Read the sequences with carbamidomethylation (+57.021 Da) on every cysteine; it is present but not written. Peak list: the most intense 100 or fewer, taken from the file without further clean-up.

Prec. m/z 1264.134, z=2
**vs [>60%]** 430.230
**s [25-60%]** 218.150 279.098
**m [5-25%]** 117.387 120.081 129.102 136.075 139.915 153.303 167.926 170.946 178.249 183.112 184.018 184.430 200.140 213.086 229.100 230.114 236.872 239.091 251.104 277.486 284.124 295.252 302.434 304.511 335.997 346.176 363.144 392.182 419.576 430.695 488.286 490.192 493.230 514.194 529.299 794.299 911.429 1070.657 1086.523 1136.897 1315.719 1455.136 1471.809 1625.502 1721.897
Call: DYITQWSYGVDETLTLLVPDAK (90%)
Formula: C116H175N25O38 | Monoisotopic mass: 2526.2530 Da | Share of listed intensity explained: 43% | Bond coverage: 7 of 21 | Order not fixed by the main ion series: D1-Y2, Q5-E12, T13-L17, P19-D20, A21-K22
Labelled peaks: 129.10 y(1)-H2O, 136.08 immonium Y, 200.14 y(2)-H2O, 218.15 y(2), 251.10 a(2), 279.10 b(2), 284.12 int. PDA, 392.18 b(3), 430.23 y(4), 493.23 b(4), 529.30 y(5), 1070.66 y(10)

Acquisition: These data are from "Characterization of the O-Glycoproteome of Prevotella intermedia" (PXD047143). The biological source of the sample is Prevotella intermedia ATCC 25611 = DSM 20706. Protein digestion was performed with trypsin. The spectra were recorded on Orbitrap Fusion Lumos.